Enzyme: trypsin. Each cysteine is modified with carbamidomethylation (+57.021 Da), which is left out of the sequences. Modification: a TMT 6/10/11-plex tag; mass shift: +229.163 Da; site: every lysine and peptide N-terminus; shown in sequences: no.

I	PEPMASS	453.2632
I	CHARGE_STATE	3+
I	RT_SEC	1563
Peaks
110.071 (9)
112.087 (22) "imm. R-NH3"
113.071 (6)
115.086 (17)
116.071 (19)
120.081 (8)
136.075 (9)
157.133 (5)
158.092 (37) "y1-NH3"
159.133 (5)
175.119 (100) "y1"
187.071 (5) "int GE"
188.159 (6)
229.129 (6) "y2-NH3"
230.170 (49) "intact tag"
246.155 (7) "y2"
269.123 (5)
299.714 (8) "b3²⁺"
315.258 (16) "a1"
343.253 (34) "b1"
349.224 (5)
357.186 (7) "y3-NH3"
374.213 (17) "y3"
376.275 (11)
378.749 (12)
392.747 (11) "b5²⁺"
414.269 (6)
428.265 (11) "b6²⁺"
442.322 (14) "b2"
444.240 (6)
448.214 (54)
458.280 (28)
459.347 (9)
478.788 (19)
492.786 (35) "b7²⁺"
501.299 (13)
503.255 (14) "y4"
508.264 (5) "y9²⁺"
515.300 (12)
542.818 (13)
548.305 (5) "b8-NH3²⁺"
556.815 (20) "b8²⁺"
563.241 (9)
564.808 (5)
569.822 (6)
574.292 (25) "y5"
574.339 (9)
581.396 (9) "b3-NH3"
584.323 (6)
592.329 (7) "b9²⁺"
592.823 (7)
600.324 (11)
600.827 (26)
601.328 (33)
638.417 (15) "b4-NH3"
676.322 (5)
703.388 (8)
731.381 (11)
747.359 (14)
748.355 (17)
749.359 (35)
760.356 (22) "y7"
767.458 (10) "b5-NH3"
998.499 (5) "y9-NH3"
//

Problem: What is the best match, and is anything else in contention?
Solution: IVRGEAEQAR
Conf.: high

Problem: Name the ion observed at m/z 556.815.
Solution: The peak at m/z 556.815 comes from b8²⁺, that is, the first 8 residues (IVRGEAEQ), charge 2+.

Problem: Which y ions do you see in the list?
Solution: y1, y2, y3, y4, y5, y7 and y9.